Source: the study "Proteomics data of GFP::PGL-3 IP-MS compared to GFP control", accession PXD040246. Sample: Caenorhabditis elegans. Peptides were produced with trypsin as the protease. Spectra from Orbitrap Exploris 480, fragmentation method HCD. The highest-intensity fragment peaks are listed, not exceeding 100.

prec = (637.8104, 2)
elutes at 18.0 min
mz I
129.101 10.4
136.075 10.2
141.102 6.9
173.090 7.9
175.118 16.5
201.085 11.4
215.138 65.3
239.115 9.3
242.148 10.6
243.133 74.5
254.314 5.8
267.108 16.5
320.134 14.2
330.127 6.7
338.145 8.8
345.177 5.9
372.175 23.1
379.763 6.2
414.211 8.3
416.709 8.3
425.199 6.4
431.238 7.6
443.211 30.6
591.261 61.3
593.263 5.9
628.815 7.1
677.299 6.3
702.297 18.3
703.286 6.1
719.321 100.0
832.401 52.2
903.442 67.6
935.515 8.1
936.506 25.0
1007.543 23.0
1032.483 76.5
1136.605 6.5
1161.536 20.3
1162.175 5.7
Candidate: LEEALQC[+57.0215]QQR - very strong
Chemical formula: C51H87N17O19S | Mass error: -1.8 ppm | Matched intensity: 78% | Cleavages seen: 8 of 9 | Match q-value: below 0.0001 | Species: Caenorhabditis elegans
Fragment assignments: 173.090: EA-CO internal; 175.118: y1; 201.085: EA internal; 215.138: a2; 242.148: LQ internal; 243.133: b2; 330.127: EEA internal; 372.175: b3; 414.211: y3-NH3; 416.709: y6^2; 425.199: b4-H2O; 431.238: y3; 443.211: b4; 591.261: y4; 702.297: y5-NH3; 719.321: y5; 832.401: y6; 903.442: y7; 1032.483: y8; 1161.536: y9